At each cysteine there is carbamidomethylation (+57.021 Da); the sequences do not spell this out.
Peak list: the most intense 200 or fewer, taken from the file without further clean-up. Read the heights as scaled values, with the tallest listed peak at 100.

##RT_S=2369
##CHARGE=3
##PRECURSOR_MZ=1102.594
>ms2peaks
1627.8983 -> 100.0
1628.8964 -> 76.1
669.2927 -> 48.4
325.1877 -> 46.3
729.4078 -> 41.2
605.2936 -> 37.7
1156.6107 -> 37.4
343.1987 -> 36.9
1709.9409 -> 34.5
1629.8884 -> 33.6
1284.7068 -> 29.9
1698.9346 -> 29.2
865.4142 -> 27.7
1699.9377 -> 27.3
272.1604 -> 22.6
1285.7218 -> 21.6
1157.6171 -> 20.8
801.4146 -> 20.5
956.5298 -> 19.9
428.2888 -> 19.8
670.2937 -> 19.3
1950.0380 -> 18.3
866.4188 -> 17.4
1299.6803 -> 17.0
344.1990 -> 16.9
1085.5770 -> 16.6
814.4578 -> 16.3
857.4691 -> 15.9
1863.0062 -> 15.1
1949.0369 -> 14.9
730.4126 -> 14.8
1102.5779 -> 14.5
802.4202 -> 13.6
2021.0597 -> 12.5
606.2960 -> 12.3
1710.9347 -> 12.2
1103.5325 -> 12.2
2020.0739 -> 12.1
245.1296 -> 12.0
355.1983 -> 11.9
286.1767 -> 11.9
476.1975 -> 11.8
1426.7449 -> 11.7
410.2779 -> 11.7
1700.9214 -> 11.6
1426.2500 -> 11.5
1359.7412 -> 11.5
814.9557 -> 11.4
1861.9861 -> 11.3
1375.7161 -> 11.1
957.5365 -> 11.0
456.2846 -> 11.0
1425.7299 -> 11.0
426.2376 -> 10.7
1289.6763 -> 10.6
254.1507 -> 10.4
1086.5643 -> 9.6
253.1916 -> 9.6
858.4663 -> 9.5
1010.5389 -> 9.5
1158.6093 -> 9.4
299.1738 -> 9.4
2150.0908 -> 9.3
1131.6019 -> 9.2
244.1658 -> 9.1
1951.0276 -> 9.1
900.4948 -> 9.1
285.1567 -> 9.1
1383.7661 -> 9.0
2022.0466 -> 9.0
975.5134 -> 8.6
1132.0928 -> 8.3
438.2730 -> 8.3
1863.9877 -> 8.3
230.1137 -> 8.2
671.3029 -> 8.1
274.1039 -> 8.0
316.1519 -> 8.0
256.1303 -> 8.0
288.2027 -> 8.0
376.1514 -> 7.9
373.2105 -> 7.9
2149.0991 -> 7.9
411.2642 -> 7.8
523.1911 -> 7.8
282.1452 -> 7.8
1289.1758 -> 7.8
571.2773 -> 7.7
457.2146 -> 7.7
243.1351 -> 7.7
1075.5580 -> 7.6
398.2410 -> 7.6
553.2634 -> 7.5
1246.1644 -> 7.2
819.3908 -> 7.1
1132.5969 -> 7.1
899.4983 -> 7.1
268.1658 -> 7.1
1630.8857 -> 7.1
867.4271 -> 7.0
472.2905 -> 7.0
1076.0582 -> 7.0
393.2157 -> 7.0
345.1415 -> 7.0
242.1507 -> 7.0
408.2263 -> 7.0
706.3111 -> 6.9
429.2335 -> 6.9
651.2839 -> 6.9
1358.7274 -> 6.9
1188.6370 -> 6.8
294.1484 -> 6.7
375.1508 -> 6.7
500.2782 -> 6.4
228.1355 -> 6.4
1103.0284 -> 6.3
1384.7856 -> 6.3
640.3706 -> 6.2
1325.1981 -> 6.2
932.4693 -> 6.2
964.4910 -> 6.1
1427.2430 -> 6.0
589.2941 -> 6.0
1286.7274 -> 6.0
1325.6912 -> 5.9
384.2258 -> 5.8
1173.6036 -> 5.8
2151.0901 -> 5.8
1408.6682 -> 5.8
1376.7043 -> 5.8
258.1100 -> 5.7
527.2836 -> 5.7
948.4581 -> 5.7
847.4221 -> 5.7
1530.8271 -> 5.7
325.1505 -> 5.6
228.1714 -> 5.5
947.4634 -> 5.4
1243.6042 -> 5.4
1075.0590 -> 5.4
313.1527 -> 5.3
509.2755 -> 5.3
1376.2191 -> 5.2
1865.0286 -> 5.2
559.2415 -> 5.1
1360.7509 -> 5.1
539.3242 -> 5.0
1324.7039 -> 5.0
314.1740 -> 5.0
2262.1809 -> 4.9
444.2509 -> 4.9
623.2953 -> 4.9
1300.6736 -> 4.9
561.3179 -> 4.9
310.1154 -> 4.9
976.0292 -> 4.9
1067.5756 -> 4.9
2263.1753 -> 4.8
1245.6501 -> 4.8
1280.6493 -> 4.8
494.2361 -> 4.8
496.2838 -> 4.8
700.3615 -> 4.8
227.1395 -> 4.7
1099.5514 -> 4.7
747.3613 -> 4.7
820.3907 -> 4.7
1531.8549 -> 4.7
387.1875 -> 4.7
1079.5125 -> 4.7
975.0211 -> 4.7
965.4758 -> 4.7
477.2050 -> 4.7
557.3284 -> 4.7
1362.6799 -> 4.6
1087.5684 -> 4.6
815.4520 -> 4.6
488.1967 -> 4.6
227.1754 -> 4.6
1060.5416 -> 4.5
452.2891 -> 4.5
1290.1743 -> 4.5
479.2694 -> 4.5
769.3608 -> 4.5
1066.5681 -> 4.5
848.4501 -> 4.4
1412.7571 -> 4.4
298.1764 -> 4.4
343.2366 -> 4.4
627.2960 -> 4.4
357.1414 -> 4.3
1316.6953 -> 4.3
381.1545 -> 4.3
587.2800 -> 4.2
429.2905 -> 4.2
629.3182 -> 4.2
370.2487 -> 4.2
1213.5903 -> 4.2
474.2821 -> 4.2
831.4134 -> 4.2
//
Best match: ALTGITTASDILEASYAPFVKAEVQPASWLR
Match probability: 99%
Close rivals: none
Formula: C151H237N37O46
Intensity explained: 51%
Protein: Putative TonB-dependent receptor (NITMOv2_0566, A0A0K2G8T2)
Protein's organism: Nitrospira moscoviensis
Order not shown by the fragments: A1-T3, D10-I11, P26-A27, L30-R31
Identified fragments: internal IL 227.18 | internal VQ 228.14 | internal VK 228.17 | internal LE 243.14 | internal PF 245.13 | internal PAS 256.13 | b3-H2O 268.17 | y4-H2O^2 272.16 | internal ASD 274.10 | b3 286.18 | y2 288.20 | internal LEA 314.17 | internal SDI 316.15 | b4-H2O 325.19 | b4 343.20 | internal PFV 344.20 | internal TGIT 373.21 | internal TASD 375.15 | internal ASDI 387.19 | a5 428.29 | y7^2 429.23 | a5 iso1 429.29 | b5-H2O 438.27 | b5 456.28 | internal PFVK 472.29 | y3 474.28 | b6-H2O 539.32 | b6 557.33 | y4 561.32 | b7-H2O 640.37 | b8 729.41 | b8 iso1 730.41 | y14^2 814.46 | y14^2 iso1 814.96 | y14^2 iso2 815.45 | y7 857.47 | y7 iso1 858.47 | y8 956.53 | y8 iso1 957.54 | y17^2 975.02 | y18^2 1010.54 | b21-H2O^2 1066.57 | y9-H2O 1067.58 | y19^2 1075.06 | y19^2 iso1 1075.56 | y19^2 iso2 1076.06 | y9 1085.58 | y20^2 1131.60 | y10 1156.61 | y10 iso1 1157.62 | y22^2 1245.65 | b25-NH3^2 1280.65 | y11 1284.71 | b25^2 1289.18 | b25^2 iso1 1289.68 | b25^2 iso2 1290.17 | y24^2 1324.70 | y24^2 iso1 1325.20 | y24^2 iso2 1325.69 | y12 1383.77 | y26^2 1425.73 | y13 1530.83 | y14 1627.90 | y14 iso1 1628.90 | y14 iso2 1629.89 | y14 iso3 1630.89 | y15 1698.93 | y15 iso1 1699.94 | y16 1861.99 | y17 1949.04 | y17 iso1 1950.04 | y17 iso2 1951.03 | y18 2020.07 | y19 2149.10 | y19 iso1 2150.09 | y19 iso2 2151.09 | y20 2262.18 | y20 iso1 2263.18

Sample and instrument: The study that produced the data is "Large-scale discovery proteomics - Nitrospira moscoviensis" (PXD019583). Derived from Nitrospira moscoviensis. The sample: strain: M-1; genome: NZ_CP011801.1; material: cells; medium: NOB mineral salts medium with nitrite; setting: membrane bioreactor, steady state; extract: membrane protein fraction (DDM solubilised). Protease: trypsin. Which instrument? Q Exactive.